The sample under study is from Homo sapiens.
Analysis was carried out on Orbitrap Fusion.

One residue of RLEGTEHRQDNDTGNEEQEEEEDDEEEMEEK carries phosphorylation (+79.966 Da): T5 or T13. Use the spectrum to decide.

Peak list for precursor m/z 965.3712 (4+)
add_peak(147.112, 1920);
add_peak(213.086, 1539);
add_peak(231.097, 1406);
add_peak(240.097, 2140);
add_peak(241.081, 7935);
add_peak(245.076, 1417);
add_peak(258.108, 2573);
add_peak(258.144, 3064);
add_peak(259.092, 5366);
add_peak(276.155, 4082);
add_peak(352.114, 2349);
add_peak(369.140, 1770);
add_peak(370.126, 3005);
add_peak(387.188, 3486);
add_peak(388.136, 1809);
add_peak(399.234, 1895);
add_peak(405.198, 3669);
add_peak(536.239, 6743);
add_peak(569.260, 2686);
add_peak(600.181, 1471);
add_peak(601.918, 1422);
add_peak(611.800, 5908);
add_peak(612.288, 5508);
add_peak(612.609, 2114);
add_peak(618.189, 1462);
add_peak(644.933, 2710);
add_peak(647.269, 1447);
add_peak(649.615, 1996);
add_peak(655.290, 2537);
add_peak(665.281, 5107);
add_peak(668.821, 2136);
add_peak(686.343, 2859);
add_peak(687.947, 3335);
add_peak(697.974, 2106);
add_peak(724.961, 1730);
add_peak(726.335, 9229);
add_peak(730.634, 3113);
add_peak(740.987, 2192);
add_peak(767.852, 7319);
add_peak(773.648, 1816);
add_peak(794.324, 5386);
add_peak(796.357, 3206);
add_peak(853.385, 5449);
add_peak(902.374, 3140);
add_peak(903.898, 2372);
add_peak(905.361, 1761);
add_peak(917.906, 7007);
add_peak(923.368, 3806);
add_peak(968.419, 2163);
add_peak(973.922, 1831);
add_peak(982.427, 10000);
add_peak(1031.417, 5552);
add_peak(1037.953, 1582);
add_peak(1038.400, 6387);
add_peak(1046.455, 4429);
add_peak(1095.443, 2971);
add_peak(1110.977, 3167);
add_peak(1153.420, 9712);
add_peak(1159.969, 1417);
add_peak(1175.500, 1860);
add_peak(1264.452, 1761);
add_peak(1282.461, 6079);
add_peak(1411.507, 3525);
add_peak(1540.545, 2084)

A modification at T13 accounts for b10++ at 611.800, b6 at 686.343 and b12++ at 726.335, whereas one at T5 does not. Localized to T13: RLEGTEHRQDNDT[Phospho]GNEEQEEEEDDEEEMEEK.

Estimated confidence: 99%
Peaks accounted for: 982.427 (b17-H3PO4++), 1153.420 (y9), 726.335 (b12++), 241.081 (internal EE-H2O), 767.852 (b13-H3PO4++), 917.906 (b16-H3PO4++), 536.239 (y4), 1038.400 (y8), 1282.461 (y10), 611.800 (b10++), 1031.417 (b17++), 853.385 (b15-H3PO4++), 794.324 (y6), 259.092 (internal EE), 665.281 (y5), 1046.455 (b18-H3PO4++), 276.155 (y2), 923.368 (y7), 405.198 (y3), 1411.507 (y11), 387.188 (y3-H2O), 687.947 (b17+++), 796.357 (b14-H3PO4++), 1110.977 (b19-H3PO4++), 902.374 (b15++), 730.634 (b18+++), 258.144 (y2-H2O), 370.126 (internal EEE-H2O), 1095.443 (b18++), 686.343 (b6), 644.933 (b16+++), 258.108 (internal EQ), 240.097 (internal EQ-H2O), 668.821 (b11++), 1540.545 (y12), 147.112 (y1), 399.234 (b3), 1175.500 (b20-H3PO4++), 773.648 (b19+++), 388.136 (internal EEE), 905.361 (y7-H2O), 1264.452 (y10-H2O), 213.086 (internal TE-H2O), 647.269 (y5-H2O), 601.918 (b15+++), 245.076 (internal ED), 1159.969 (b19++), 231.097 (internal TE)